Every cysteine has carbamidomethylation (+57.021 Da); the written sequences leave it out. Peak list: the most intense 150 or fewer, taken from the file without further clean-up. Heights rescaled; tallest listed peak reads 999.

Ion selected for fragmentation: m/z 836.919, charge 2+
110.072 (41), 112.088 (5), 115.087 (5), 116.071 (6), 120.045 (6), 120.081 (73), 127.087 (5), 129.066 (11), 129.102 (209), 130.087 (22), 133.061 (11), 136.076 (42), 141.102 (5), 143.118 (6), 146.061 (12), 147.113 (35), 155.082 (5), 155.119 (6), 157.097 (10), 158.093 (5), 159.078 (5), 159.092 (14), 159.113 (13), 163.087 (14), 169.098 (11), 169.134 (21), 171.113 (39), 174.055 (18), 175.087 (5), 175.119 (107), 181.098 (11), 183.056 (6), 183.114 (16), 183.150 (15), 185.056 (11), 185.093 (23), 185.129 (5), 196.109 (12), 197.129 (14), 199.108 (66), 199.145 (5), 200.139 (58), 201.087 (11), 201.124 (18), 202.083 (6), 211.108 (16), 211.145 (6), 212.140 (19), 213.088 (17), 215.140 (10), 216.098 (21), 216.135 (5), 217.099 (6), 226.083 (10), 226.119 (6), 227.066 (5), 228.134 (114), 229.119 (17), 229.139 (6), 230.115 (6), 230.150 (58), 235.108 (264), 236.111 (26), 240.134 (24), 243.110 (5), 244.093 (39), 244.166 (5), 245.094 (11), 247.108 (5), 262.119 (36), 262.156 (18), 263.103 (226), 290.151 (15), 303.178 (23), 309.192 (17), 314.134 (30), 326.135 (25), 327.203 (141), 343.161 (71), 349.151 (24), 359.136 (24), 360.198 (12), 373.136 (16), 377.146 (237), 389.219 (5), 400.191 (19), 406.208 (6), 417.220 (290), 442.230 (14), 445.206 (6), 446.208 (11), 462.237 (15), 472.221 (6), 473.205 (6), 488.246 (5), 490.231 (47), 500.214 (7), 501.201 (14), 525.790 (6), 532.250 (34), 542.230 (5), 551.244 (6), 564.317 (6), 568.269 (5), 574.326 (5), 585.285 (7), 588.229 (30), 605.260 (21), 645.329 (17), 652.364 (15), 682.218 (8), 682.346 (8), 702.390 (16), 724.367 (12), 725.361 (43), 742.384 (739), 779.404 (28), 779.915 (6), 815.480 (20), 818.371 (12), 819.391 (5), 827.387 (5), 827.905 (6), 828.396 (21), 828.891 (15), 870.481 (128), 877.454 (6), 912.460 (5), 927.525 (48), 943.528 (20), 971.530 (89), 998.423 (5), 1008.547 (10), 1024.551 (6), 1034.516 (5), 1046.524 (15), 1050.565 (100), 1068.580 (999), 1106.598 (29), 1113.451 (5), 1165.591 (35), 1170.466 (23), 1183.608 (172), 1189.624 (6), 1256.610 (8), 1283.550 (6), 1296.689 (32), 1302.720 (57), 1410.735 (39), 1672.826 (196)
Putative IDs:
1. DFNLDPTKPLDNQR (99%)
Mods: none | Molecular formula: C72H113N21O25 | Matched intensity: 79% | Observed mass: 1671.823 Da | Order taken from the database: none
Marked peaks:
* 175.119 = y1
* 303.178 = y2
* 417.220 = y3
* 532.250 = y4
* 645.329 = y5
* 742.384 = y6
* 870.481 = y7
* 971.530 = y8
* 1068.580 = y9
* 1183.608 = y10
* 1296.689 = y11
* 1410.735 = y12
* 779.404 = y13++
* 263.103 = b2
* 377.146 = b3
* 490.231 = b4
* 605.260 = b5
* 1256.610 = b11
* 158.093 = y1-NH3
* 400.191 = y3-NH3
* 724.367 = y6-H2O
* 725.361 = y6-NH3
* 1050.565 = y9-H2O
* 525.790 = y9-H2O++
* 1165.591 = y10-H2O
* 359.136 = b3-H2O
* 472.221 = b4-H2O
* 473.205 = b4-NH3
* 588.229 = b5-NH3
* 235.108 = a2
* 349.151 = a3
* 462.237 = a4
* 827.905 = precursor-H2O++
* 828.396 = precursor-NH3++
* 1672.826 = precursor
* 171.113 = internal-PT-CO
* 181.098 = internal-PT-H2O
* 183.150 = internal-PL-CO
* 185.093 = internal-DP-CO
* 199.108 = internal-PT
* 200.139 = internal-NL-CO
* 201.124 = internal-LD-CO
* 211.145 = internal-PL
* 212.140 = internal-TK-H2O
* 213.088 = internal-DP
* 228.134 = internal-NL
* 229.119 = internal-LD
* 230.150 = internal-TK
* 243.110 = internal-NQ
* 262.119 = internal-FN
* 309.192 = internal-PTK-H2O
* 314.134 = internal-DPT
* 327.203 = internal-PTK
* 343.161 = internal-NLD
* 442.230 = internal-DPTK
* 568.269 = internal-PLDNQ
* 652.364 = internal-PTKPLD
* 112.088 = imm R-NH3
* 120.081 = imm F
* 229.139 = internal-NL isotope
* 236.111 = a2 isotope
* 828.891 = precursor-NH3++ isotope

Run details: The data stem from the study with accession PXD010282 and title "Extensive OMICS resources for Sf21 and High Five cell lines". Organisms in this study: Spodoptera frugiperda and Trichoplusia ni. Experimental condition: strain: Sf21; material: cells; extract: tryptic peptides, high pH reversed-phase prefractionated; method: MaxQuant Andromeda peak list, HCD FTMS. Enzyme: trypsin. Charge deconvolution was applied to those fragments whose charge was readable.